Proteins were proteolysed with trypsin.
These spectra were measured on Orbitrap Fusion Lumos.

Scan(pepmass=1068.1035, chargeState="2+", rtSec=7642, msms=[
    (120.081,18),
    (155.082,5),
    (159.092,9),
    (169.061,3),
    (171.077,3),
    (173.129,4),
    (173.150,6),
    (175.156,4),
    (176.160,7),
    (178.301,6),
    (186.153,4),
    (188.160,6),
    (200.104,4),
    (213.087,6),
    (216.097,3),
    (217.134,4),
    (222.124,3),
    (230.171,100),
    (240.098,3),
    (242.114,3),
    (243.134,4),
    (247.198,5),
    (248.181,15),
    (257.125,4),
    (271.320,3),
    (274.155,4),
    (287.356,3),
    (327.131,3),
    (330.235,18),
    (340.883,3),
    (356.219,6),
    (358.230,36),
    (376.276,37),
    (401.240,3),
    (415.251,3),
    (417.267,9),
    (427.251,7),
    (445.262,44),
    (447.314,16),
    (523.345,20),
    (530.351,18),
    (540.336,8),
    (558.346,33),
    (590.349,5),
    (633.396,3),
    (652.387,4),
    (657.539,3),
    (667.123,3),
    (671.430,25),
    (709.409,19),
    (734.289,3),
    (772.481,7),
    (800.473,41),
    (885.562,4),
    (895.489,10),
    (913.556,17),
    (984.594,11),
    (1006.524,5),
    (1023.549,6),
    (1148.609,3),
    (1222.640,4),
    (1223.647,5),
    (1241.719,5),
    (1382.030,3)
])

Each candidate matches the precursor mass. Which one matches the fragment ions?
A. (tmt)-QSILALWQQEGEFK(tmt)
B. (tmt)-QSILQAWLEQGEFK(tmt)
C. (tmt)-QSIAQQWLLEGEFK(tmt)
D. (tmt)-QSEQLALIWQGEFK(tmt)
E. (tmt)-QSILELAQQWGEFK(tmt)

E

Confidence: very strong, 99%
Peak identities: 230.171 [cleaved tag] | 445.262 [b2] | 800.473 [b5] | 376.276 [y1] | 358.230 [b1] | 558.346 [b3] | 671.430 [b4] | 523.345 [y2] | 709.409 [y4] | 330.235 [a1] | 120.081 [F immonium] | 530.351 [a3] | 913.556 [b6] | 984.594 [b7] | 895.489 [y5] | 417.267 [a2] | 159.092 [W immonium] | 540.336 [b3-H2O] | 427.251 [b2-H2O] | 772.481 [a5] | 356.219 [int ILE] | 1023.549 [y6] | 1223.647 [y8 13C] | 1006.524 [y6-NH3] | 885.562 [a6] | 1222.640 [y8] | 652.387 [y3] | 257.125 [int QQ] | 200.104 [int AQ] | 243.134 [int LE]